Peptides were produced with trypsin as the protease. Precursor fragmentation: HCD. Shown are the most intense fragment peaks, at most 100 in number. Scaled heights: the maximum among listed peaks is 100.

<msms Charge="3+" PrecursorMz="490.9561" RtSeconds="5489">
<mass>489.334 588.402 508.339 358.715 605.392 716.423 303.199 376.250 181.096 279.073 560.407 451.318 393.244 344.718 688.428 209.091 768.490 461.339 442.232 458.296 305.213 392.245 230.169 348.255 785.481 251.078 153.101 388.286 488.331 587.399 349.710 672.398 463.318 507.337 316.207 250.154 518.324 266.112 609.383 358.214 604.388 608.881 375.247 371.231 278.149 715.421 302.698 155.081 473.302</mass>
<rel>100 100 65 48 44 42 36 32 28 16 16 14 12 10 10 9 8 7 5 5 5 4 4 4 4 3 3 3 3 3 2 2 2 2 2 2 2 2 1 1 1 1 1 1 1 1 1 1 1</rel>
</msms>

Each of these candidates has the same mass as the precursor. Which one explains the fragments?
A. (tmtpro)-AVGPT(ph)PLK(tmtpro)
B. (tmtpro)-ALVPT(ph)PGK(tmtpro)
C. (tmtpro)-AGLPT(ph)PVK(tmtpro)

B; (tmtpro)-ALVPT(ph)PGK(tmtpro).

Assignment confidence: 99%
Peak identities: 155.081 [internal PG], 251.078 [internal PT(ph)-CO], 279.073 [internal PT(ph)], 303.199 [y3++], 305.213 [whole tag], 344.718 [y4-H3PO4++], 348.255 [a1], 376.250 [b1], 393.244 [y5-H3PO4++], 442.232 [y5++], 451.318 [y1], 458.296 [p-H3PO4+++], 461.339 [a2], 489.334 [b2], 508.339 [y2], 560.407 [a3], 588.402 [b3], 605.392 [y3], 688.428 [y4-H3PO4], 768.490 [b5-H3PO4], 785.481 [y5-H3PO4]